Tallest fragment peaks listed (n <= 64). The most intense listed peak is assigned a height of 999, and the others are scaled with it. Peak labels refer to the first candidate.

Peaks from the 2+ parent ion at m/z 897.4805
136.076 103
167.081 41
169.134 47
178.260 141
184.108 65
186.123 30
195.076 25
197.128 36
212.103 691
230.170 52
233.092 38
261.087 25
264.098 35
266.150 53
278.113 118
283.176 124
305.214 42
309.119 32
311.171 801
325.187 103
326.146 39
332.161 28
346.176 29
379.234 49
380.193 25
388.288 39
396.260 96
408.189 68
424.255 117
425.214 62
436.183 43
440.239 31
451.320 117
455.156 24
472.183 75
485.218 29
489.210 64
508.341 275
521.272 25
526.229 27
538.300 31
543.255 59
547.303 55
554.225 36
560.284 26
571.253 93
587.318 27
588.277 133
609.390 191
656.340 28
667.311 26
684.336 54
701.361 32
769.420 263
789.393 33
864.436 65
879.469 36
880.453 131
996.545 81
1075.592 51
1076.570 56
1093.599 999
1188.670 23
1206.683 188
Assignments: 451.32 y1; 508.34 y2; 609.39 y3; 769.42 y4; 996.55 y6; 1093.60 y7; 547.30 y7²⁺; 1206.68 y8; 278.11 b2; 489.21 b4; 588.28 b5; 701.36 b6; 1075.59 y7-H2O; 1076.57 y7-NH3; 538.30 y7-H2O²⁺; 1188.67 y8-H2O; 261.09 b2-NH3; 472.18 b4-NH3; 571.25 b5-NH3; 684.34 b6-NH3; 879.47 b8-H2O; 880.45 b8-NH3; 560.28 a5; 169.13 int PV-CO; 184.11 int NP-CO; 197.13 int PV; 212.10 int NP; 311.17 int PNV; 325.19 int PVQ; 326.15 int NPN; 424.26 int PNVL; 425.21 int NPNV; 485.22 int PVQC[Carbamidomethyl]; 136.08 imm(Y); 305.21 whole tag
Best hit: YNPNVLPVQC[Carbamidomethyl]TGK[TMTpro]
Confidence: confident
Elemental formula: C73[13C]7H129N19[15N]2O23S; Calculated monoisotopic mass: 1792.9466 Da; Precursor mass error: -0.1 ppm; Share of listed intensity explained: 80%; Bonds covered: 9 of 12; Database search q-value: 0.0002; Protein match: Sodium/potassium-transporting ATPase subunit beta-1 (Atp1b1, P14094); Position in protein: 205-217; Species: Mus musculus; Precursor neutral mass: 1792.946 Da

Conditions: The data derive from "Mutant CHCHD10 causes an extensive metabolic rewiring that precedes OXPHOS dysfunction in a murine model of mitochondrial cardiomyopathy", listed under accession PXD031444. Sample source (organism): Mus musculus. Conditions of this sample: material: heart. The proteins underwent trypsin digestion. MS2 spectra: HCD, acquired on Orbitrap Fusion Lumos.